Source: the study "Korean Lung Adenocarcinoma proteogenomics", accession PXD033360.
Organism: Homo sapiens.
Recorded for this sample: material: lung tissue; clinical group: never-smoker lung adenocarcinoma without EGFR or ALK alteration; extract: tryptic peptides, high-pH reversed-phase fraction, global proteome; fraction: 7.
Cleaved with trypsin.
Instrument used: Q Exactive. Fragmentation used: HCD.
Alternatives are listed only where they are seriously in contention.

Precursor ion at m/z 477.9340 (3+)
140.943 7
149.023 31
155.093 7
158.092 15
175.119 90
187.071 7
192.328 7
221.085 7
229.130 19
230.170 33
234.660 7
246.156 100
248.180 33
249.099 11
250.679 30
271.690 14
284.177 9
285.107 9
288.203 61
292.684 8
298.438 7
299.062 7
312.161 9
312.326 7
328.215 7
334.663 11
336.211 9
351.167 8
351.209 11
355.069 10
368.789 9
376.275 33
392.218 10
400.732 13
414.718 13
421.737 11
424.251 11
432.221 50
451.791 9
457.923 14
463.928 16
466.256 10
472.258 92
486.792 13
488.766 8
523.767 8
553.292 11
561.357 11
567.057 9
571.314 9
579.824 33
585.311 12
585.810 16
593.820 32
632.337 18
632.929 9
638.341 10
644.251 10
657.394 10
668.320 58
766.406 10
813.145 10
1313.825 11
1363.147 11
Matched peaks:
- y1 +R, 175.12
- y2 +A, 246.16
- y4 +GE, 432.22
- y6 +SL, 632.34
- y9++ +REE, 523.77
- b2++ +(tmt)-RR, 271.69
- b3++ +E, 336.21
- b4++ +E, 400.73
- b8++, 593.82
- y1-NH3, 158.09
- y2-NH3, 229.13
- b4-NH3++, 392.22
- b8-NH3++, 585.31
- precursor-NH3+++, 472.26
- GE internal, 187.07
- cleaved tag, 230.17
- b8-NH3++ iso1, 585.81
Best candidate: (tmt)-RREESLGEAR
P(correct): 0.99
PTMs: a TMT 6/10/11-plex tag on the N-terminus
Formula: C55[13C]4H103N20[15N]O20
Calculated mass: 1430.7793 Da
Mass error: +0.6 ppm
Matched intensity: 45%
Backbone bonds with an ion: 7 of 9
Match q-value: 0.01
Source protein: Spectrin beta chain, non-erythrocytic 2 (SPTBN2, O15020)
Residues: 1056-1065
Measured neutral mass: 1430.780 Da
Order not shown by the fragments: S5-L6, G7-E8